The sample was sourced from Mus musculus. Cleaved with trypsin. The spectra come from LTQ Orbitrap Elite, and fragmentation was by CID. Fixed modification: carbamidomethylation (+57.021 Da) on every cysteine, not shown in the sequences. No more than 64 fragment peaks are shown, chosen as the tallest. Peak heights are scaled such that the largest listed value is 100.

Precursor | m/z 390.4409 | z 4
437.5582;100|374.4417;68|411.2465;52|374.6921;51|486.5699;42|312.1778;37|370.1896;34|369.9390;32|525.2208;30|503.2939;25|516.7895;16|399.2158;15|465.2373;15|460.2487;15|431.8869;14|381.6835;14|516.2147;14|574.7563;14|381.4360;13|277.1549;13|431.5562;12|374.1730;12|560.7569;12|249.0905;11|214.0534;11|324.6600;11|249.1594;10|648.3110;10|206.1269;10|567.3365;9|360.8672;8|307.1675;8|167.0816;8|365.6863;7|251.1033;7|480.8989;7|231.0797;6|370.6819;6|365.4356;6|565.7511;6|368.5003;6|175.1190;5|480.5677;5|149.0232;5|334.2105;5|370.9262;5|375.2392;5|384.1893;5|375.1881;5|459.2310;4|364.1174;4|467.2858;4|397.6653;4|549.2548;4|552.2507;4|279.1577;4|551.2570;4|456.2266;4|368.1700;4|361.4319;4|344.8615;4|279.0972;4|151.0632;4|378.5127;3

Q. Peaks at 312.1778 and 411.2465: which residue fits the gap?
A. The gap comes to 99.0687. The residue that fits is valine (V), residue mass 99.0684.

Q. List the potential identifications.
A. TM[+15.9949]DYLHSQGVVHR
Confidence in the match: confident

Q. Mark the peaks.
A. 175.1190: y1, 206.1269: y3^2, 231.0797: b2-H2O, 249.0905: b2, 249.1594: YL-CO internal, 251.1033: DY-CO internal, 277.1549: YL internal, 279.0972: DY internal, 307.1675: y8^3, 312.1778: y2, 344.8615: y9^3, 364.1174: b3, 374.4417: precursor-CH4SO^4, 374.6921: precursor-CH4SO^4 isotope, 399.2158: y10^3, 411.2465: y3, 437.5582: y11^3, 460.2487: y8^2, 486.5699: y12^3, 516.2147: b9-H2O^2, 516.7895: y9^2, 525.2208: b9^2, 565.7511: b10-H2O^2, 567.3365: y5, 574.7563: b10^2

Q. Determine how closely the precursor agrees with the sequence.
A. Referenced to the computed m/z of 390.4412, the error is -0.8 ppm.